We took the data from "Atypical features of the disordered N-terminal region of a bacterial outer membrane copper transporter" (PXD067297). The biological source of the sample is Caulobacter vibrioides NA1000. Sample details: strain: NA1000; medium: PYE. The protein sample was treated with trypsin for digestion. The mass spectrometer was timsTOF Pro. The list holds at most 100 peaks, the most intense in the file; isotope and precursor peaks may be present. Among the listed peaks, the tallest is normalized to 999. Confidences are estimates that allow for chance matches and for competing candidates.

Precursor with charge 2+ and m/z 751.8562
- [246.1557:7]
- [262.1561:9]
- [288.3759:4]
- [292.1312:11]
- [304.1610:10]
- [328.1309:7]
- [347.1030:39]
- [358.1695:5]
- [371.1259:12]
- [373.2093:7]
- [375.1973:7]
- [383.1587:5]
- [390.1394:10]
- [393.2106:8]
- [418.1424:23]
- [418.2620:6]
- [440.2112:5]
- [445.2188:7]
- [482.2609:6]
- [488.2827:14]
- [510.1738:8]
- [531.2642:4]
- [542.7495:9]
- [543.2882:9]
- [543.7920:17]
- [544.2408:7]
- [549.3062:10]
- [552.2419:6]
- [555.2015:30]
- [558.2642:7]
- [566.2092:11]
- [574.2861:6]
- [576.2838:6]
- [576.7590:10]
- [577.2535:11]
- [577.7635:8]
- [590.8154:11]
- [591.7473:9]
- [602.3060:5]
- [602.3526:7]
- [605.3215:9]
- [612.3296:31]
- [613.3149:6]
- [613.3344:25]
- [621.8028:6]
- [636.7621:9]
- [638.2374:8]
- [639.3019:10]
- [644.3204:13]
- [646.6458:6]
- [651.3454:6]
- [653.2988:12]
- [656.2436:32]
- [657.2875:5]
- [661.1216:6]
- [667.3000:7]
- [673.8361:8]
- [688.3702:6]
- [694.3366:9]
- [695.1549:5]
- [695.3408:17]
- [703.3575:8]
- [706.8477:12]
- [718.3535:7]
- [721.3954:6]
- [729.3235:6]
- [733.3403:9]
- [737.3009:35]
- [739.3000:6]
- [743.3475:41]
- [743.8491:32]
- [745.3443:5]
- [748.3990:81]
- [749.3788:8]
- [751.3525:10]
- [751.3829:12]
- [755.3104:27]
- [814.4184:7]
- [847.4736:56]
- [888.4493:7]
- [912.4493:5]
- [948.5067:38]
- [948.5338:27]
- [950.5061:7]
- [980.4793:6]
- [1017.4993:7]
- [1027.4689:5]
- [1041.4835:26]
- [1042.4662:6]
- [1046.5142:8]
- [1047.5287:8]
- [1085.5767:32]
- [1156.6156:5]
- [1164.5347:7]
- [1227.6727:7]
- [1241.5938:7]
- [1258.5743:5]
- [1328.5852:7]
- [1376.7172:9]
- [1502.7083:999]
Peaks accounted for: [(246.1557, "y2"), (347.1030, "b3"), (358.1695, "y3-NH3"), (375.1973, "y3"), (418.1424, "b4"), (488.2827, "y4"), (543.2882, "y9++"), (555.2015, "b5"), (574.2861, "internal PYIEA"), (605.3215, "y11-H2O++"), (638.2374, "b6-H2O"), (651.3454, "y5"), (656.2436, "b6"), (694.3366, "y12++"), (737.3009, "b7-H2O"), (743.3475, "prec-NH3++"), (743.8491, "prec-NH3++ M+1"), (748.3990, "y6"), (755.3104, "b7"), (847.4736, "y7"), (948.5067, "y8"), (1085.5767, "y9"), (1156.6156, "y10"), (1227.6727, "y11"), (1328.5852, "b12"), (1502.7083, "prec")]
Top hit: DC(cam)AAHTVPYIEAR (99%)
Formula: C64H99N19O21S; Precursor mass error: -0.3 ppm; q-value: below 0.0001; Species: Caulobacter vibrioides; Neutral mass: 1501.698 Da